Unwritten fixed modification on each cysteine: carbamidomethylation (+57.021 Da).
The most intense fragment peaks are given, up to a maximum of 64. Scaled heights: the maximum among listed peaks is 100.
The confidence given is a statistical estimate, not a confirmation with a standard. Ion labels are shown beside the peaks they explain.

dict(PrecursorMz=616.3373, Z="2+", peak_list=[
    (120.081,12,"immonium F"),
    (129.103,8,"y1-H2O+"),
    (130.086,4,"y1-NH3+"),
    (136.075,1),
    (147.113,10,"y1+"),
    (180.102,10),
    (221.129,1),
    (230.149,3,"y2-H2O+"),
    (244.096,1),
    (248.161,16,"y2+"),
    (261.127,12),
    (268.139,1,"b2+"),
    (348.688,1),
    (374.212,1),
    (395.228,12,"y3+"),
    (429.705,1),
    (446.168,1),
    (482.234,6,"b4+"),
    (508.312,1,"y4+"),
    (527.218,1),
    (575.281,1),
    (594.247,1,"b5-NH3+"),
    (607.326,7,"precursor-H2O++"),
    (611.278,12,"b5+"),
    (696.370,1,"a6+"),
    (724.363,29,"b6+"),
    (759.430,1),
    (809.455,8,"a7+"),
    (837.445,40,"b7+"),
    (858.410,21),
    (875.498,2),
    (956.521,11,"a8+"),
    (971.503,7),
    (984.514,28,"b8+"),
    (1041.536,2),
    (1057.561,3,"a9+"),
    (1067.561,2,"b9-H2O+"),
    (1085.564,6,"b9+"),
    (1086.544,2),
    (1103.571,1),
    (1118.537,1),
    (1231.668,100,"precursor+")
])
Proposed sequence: [Gln->pyro-Glu]-QRVDEIIFTK - confident
Calculated mass: 1230.6608 Da
Protein: Mitochondrial inner membrane protein OXA1L (LOC113503518, A0A7E5WLX1)
Order not fixed by the main ion series: Q1-R2, V3-D4

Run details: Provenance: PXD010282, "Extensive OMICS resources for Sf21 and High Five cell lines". Species listed for the study: Spodoptera frugiperda and Trichoplusia ni. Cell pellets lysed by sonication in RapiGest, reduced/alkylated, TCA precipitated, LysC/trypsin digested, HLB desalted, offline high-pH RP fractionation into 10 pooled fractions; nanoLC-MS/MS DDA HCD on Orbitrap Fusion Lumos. Sample details: strain: High Five; material: cells; extract: tryptic peptides, high pH reversed-phase prefractionated; method: MaxQuant Andromeda peak list, HCD FTMS. The protease here was trypsin. Note that fragments of known charge are reported as if singly charged.